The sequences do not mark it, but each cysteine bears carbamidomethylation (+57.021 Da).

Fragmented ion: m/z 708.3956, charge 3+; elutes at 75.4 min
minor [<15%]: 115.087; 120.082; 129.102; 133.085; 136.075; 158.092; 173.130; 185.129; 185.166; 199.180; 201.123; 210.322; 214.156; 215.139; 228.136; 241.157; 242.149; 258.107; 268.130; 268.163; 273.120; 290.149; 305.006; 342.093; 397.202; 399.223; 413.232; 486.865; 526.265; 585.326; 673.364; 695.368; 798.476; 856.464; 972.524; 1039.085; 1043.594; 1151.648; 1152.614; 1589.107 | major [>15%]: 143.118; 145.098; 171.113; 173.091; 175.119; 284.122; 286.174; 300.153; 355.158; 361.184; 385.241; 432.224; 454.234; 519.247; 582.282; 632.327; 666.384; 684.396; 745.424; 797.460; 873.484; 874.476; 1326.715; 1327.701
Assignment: TALVGLELPADAVQLLSAADR, 0.99
Modified residues: none
Formula: C93H159N25O31
Theoretical neutral mass: 2122.1634 Da
Share of listed intensity explained: 66%
Organism: Mycobacterium tuberculosis
Observed mass: 2122.165 Da
Residues whose order the peaks leave open: T1-A2, G5-E7, P9-D11
Peak assignments: 143.118 is internal GL-CO; 145.098 is a2; 158.092 is y1-NH3; 171.113 is internal GL; 173.091 is b2; 173.130 is internal LS-CO; 175.119 is y1; 185.129 is internal AL; 201.123 is internal LS; 214.156 is internal QL-CO; 228.136 is internal VQ; 242.149 is internal QL; 268.163 is b3-H2O; 273.120 is y2-NH3; 286.174 is b3; 290.149 is y2; 361.184 is y3; 385.241 is b4; 399.223 is internal VGLE; 432.224 is y4; 454.234 is internal PADAV; 519.247 is y5; 632.327 is y6; 666.384 is b7-H2O; 684.396 is b7; 745.424 is y7; 856.464 is y8-NH3; 873.484 is y8; 1043.594 is y10; 1151.648 is b12; 1326.715 is y13

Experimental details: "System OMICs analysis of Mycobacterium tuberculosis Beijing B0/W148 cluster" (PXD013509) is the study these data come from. Organism: Mycobacterium tuberculosis. Conditions of this sample: material: cells; medium: Middlebrook 7H9 with OADC; extract: whole-cell lysate, in-gel trypsin digest. Proteolysis: trypsin. The peptides were measured on Q Exactive.